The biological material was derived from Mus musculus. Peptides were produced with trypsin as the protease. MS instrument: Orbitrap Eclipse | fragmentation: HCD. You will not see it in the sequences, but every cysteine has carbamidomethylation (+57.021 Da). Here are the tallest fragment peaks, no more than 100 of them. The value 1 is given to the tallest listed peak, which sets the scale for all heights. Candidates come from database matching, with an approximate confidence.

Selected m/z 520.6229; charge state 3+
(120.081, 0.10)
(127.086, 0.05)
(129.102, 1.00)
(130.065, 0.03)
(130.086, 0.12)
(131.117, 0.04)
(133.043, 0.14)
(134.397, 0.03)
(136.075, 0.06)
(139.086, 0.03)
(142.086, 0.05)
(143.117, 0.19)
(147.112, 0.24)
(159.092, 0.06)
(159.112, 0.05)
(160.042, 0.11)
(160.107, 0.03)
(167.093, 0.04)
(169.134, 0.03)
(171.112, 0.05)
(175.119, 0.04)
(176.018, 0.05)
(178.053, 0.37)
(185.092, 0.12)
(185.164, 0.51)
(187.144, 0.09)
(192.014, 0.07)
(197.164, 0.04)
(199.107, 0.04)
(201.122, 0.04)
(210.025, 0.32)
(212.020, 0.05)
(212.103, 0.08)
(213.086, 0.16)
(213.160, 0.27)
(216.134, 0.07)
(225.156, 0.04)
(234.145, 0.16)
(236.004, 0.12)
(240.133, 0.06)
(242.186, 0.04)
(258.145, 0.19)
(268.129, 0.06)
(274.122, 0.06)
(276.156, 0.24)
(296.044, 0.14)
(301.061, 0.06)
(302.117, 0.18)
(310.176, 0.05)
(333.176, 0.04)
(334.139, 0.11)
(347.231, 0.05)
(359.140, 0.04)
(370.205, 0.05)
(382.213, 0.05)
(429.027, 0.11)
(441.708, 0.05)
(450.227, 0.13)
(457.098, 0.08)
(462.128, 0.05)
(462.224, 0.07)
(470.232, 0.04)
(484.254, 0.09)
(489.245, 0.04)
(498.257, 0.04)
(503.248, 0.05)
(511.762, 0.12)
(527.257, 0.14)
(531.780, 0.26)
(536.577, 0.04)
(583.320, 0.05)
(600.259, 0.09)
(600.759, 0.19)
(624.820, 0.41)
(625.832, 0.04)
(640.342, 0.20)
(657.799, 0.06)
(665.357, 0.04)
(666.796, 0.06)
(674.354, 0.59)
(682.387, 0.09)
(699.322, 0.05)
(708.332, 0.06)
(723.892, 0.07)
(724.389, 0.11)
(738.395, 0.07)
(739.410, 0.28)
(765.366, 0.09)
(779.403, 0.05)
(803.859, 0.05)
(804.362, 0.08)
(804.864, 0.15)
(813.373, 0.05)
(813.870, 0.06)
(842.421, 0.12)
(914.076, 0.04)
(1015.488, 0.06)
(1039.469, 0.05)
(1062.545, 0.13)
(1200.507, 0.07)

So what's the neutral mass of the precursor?
A neutral mass of 1558.847 Da follows from (m/z − 1.00728) × 3.

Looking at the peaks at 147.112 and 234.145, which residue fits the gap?
Gap of 87.033 observed, consistent with residue mass 87.032 for serine (S).

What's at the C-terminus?
The residue is lysine (K).

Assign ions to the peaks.
y1-H2O+ at 129.102; y1-NH3+ at 130.086; y1+ at 147.112; immonium W at 159.092; a2+ at 185.164; y4-NH3++ at 201.122; b2+ at 213.160; y2-H2O+ at 216.134; y2+ at 234.145; y3+ at 347.231; y10++ at 531.780; y11++ at 624.820; y12++ at 674.354; y13++ at 723.892; y13++ isotope at 724.389; y10+ at 1062.545

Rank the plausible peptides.
1. LVVWASDRQSALSK, firm

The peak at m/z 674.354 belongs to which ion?
Ion: y12++. m/z: 674.354. Corresponds to the last 12 residues (VWASDRQSALSK), charge 2+.

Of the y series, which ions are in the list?
y1, y2, y3, y10, y11, y12 and y13.

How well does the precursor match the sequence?
Computed m/z 520.6229, giving +0.1 ppm error.

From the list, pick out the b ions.
b2.